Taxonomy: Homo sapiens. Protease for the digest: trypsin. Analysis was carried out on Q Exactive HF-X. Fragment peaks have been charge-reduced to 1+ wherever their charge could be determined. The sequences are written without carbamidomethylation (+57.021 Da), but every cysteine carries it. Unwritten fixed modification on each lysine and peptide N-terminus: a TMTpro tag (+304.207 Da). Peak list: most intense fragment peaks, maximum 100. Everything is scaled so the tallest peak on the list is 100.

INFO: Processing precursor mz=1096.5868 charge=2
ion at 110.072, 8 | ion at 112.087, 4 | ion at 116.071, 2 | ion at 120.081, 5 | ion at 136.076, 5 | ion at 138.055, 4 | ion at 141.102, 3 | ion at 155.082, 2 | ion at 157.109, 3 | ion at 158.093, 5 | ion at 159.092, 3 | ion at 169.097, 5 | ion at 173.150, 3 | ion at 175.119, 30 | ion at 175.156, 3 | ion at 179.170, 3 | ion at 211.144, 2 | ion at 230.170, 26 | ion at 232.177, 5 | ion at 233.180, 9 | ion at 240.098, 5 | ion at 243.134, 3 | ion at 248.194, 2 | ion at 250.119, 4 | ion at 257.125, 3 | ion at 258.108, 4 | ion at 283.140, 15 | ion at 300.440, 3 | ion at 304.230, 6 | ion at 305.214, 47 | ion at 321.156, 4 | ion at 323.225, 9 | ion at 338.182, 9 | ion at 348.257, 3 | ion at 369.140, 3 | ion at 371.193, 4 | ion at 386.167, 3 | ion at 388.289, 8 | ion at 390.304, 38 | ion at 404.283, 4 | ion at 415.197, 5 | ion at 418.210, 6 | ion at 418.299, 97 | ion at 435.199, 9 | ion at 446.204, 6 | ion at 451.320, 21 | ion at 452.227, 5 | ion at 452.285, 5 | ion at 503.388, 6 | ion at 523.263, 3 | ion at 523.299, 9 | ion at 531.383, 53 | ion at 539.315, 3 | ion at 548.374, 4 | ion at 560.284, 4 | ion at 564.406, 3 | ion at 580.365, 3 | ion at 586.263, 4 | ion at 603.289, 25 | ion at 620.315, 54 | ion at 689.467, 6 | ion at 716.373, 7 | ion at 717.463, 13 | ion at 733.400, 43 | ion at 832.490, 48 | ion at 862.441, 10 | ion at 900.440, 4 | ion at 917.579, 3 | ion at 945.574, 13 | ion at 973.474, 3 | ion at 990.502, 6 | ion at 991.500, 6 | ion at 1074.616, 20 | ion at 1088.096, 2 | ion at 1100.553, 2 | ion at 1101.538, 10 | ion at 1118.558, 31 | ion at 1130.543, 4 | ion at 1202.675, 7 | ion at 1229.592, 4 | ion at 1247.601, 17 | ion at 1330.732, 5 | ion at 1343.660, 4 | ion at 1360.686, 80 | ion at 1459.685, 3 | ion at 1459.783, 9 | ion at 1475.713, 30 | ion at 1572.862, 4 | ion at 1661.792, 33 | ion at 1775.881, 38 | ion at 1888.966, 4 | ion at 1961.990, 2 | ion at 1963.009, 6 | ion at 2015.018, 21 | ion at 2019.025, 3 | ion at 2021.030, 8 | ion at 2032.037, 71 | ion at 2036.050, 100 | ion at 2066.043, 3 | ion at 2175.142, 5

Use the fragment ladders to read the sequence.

Neutral precursor mass: 2191.159 Da, from m/z 1096.5868 at charge 2+.

Reading the y ions from the C-terminus, with water plus a proton (19.018) as the start:
y1 175.119: +156.101 = R
y2 338.182: +163.063 = Y
y3 452.227: +114.045 = N
y4 523.263: +71.036 = A
y5 620.315: +97.052 = P
y6 733.400: +113.085 = L/I
y7 862.441: +129.041 = E
y8 990.502: +128.061 = Q
y9 1118.558: +128.056 = Q
y10 1247.601: +129.043 = E
y11 1360.686: +113.085 = L/I
y12 1475.713: +115.027 = D
y13 1661.792: +186.079 = W
Gap from the last y ion to MH+: 530.37 = tentatively L/I + L/I, after taking off the terminal +304.21

b series, read from the N-terminus, starting from a proton (1.007):
b1 418.299: +417.292 = L/I with the terminal +304.21
b2 531.383: +113.084 = L/I
b3 717.463: +186.080 = W
b4 832.490: +115.027 = D
b5 945.574: +113.084 = L/I
b6 1074.616: +129.042 = E
b7 1202.675: +128.059 = Q
b8 1330.732: +128.057 = Q
b9 1459.783: +129.051 = E
b10 1572.862: +113.079 = L/I

The matched peptide is LLWDLEQQELPANYR, calculated mass 2191.160 Da. Telling L from I takes more than these masses.

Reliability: 0.99
Marked peaks: R-NH3 immonium 112.087; Y immonium 136.076; internal-PA-CO 141.102; y1-H2O 157.109; y1-NH3 158.093; W immonium 159.092; internal-PA 169.097; y1 175.119; internal-LP 211.144; internal-EQ-H2O 240.098; internal-LE 243.134; internal-QQ 257.125; internal-EQ 258.108; internal-PAN 283.140; whole tag 305.214; y2-NH3 321.156; y2 338.182; internal-LEQ 371.193; internal-EQQ 386.167; a1 390.304; internal-LWD 415.197; b1 418.299; y3-NH3 435.199; internal-PANY 446.204; y3 452.227; a2 503.388; y4 523.263; b2 531.383; y5-NH3 603.289; y5 620.315; a3 689.467; y6-NH3 716.373; b3 717.463; y6 733.400; b4 832.490; y7 862.441; a5 917.579; b5 945.574; y8-NH3 973.474; y8 990.502; y8 isotope 991.500; b6 1074.616; y9-H2O 1100.553; y9-NH3 1101.538; y9 1118.558; b7 1202.675; y10-H2O 1229.592; y10 1247.601; b8 1330.732; y11-NH3 1343.660; y11 1360.686; b9 1459.783; y12 1475.713; b10 1572.862; y13 1661.792